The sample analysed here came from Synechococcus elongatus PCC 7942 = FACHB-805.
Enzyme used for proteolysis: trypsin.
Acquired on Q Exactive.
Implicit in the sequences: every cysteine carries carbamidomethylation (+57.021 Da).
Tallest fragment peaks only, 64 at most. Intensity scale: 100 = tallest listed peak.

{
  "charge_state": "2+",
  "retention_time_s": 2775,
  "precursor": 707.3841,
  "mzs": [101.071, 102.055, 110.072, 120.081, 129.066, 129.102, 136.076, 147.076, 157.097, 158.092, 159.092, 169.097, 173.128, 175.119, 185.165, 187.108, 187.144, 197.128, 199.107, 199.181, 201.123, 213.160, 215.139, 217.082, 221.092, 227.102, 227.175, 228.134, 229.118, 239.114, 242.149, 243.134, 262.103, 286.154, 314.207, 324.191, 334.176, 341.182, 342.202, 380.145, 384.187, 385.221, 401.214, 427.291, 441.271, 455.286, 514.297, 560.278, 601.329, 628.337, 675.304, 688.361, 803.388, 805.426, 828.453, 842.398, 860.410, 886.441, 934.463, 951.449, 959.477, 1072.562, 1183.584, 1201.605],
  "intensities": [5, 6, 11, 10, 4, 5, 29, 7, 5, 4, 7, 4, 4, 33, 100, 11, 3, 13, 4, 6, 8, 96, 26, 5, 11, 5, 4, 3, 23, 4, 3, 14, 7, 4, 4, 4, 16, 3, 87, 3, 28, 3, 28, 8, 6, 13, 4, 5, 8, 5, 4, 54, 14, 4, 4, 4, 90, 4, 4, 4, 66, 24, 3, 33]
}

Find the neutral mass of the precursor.
1412.754 Da, where the mass equals 2 times (m/z − 1.00728).

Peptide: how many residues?
13 residues.

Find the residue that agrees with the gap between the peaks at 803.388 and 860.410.
The gap equals 57.022 and corresponds to glycine (G), which has a residue mass of 57.021.

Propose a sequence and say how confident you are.
IVEIVGDSSLPER
Match confidence: almost certain

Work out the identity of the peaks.
102.055 -> Imm-E; 129.102 -> int VG-CO; 157.097 -> int VG; 158.092 -> y1-NH3; 173.128 -> int SL-CO; 175.119 -> y1; 185.165 -> a2; 199.107 -> int PE-CO; 201.123 -> int SL; 213.160 -> b2; 215.139 -> int EI-CO; 227.102 -> int PE; 229.118 -> int VE; 243.134 -> int EI; 286.154 -> y2-H2O; 314.207 -> a3; 324.191 -> b3-H2O; 342.202 -> b3; 384.187 -> y3-NH3; 401.214 -> y3; 427.291 -> a4; 441.271 -> int VEIV; 455.286 -> b4; 514.297 -> y4; 601.329 -> y5; 688.361 -> y6; 803.388 -> y7; 842.398 -> y8-H2O; 860.410 -> y8; 959.477 -> y9; 1072.562 -> y10; 1183.584 -> y11-H2O; 1201.605 -> y11

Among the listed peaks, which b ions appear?
b2, b3 and b4.

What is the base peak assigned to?
The peak at m/z 185.165 comes from a2, that is, the first 2 residues (IV), charge 1+, minus CO.